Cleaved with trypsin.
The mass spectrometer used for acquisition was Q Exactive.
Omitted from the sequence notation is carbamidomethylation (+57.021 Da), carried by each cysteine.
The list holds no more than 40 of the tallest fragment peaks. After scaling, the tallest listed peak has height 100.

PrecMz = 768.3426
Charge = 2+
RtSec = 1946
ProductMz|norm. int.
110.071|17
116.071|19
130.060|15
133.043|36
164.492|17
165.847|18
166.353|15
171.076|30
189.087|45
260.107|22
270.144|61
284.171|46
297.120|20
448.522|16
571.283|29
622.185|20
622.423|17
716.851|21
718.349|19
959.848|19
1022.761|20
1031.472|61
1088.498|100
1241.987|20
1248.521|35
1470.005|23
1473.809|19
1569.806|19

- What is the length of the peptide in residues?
  Length: 14 residues.

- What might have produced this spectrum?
  1. STVCGPESFTADHK (0.99)

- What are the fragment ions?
  284.171 -> y2, 571.283 -> y5, 718.349 -> y6, 1031.472 -> y9, 1088.498 -> y10, 1248.521 -> y11, 189.087 -> b2, 171.076 -> b2-H2O, 270.144 -> b3-H2O, 260.107 -> internal VC, 110.071 -> immonium H, 133.043 -> immonium C(cam)

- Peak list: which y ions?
  y2, y5, y6, y9, y10 and y11.